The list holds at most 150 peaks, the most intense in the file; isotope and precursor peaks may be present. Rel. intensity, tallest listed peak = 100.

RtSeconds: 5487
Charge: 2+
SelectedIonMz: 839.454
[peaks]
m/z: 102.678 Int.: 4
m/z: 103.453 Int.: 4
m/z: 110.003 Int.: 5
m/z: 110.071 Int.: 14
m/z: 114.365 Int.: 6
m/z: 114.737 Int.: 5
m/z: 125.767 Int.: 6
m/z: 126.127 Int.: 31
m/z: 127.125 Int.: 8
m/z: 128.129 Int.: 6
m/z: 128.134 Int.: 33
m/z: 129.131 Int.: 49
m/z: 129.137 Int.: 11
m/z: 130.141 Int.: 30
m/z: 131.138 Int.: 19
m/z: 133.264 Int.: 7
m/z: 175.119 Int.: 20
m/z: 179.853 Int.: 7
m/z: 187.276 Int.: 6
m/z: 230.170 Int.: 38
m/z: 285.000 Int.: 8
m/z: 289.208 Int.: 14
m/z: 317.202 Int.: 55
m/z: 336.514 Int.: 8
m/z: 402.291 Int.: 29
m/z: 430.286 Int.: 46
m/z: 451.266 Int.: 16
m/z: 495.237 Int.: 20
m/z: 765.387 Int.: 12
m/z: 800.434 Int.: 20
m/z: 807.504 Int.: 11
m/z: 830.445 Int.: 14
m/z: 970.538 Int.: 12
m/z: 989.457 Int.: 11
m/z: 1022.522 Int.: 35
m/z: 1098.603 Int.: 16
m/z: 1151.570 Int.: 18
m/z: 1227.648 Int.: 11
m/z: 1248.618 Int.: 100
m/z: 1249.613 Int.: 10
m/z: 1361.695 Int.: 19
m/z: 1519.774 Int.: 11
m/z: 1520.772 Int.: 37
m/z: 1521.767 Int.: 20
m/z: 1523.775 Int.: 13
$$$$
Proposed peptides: {"[TMT6plex]-SLPEGSLGQEYLR": "99%"}
Theoretical neutral mass: 1676.8936 Da
Bonds covered: 10 of 12
Source protein: Ubiquinone biosynthesis protein COQ4 homolog, mitochondrial (COQ4, A0ABI7YN99)
Residues: 117-129
Organism: Felis catus
Order not shown by the fragments: G5-S6, Y11-L12
Ions assigned: 175.119 -> y1; 451.266 -> y3; 765.387 -> y6; 1022.522 -> y9; 1151.570 -> y10; 1248.618 -> y11; 1361.695 -> y12; 317.202 -> b1; 430.286 -> b2; 800.434 -> b6; 970.538 -> b8; 1098.603 -> b9; 1227.648 -> b10; 289.208 -> a1; 402.291 -> a2; 830.445 -> precursor-18^2; 230.170 -> whole tag; 126.127 -> reporter ion; 127.125 -> reporter ion; 128.129 -> reporter ion; 128.134 -> reporter ion; 129.131 -> reporter ion; 129.137 -> reporter ion; 130.141 -> reporter ion; 131.138 -> reporter ion; 1249.613 -> y11 isotope

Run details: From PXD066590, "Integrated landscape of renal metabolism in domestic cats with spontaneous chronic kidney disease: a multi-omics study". organism=Felis catus. Recorded for this sample: material: kidney medulla. Digestion: trypsin. Recorded on Orbitrap Fusion Lumos.